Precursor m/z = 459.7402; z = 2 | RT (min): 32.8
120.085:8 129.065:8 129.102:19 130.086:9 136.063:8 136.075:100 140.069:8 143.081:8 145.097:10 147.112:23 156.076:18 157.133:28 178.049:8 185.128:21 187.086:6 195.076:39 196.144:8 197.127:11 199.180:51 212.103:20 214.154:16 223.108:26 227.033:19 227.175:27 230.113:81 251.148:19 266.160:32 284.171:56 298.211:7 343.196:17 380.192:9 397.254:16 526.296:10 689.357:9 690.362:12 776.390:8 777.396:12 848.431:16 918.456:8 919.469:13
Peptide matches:
#1 AASYELHK (90%)
Matched intensity: 51%
Backbone bonds with an ion: 6 of 7
From protein: Spectrin beta chain, non-erythrocytic 1 (SPTBN1, Q01082)
Location: 1802-1809
Protein's organism: Homo sapiens
Neutral mass: 917.466 Da
Order not fixed by the main ion series: none
Fragment matches: 129.102 -> y1-H2O | 130.086 -> y1-NH3 | 136.075 -> immonium Y | 143.081 -> b2 | 147.112 -> y1 | 212.103 -> b3-H2O | 230.113 -> b3 | 251.148 -> internal-LH | 266.160 -> y2-H2O | 284.171 -> y2 | 380.192 -> internal-ELH | 397.254 -> y3 | 526.296 -> y4 | 689.357 -> y5 | 776.390 -> y6

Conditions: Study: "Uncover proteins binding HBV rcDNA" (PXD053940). The sample analysed here came from Homo sapiens. Biotinylated HBV rcDNA on streptavidin magnetic beads incubated 5 min with HepG2-NTCP-K7 extract; washed, proteins eluted in 8 M urea, digested; LC-MS/MS on Orbitrap Exploris 480. Conditions of this sample: strain: HepG2-NTCP-K7; material: cell extract; time: 5 min; extract: streptavidin bead pull-down, urea elution. The protease used was trypsin. Peptides were fragmented with HCD and the spectra were recorded on Orbitrap Exploris 480.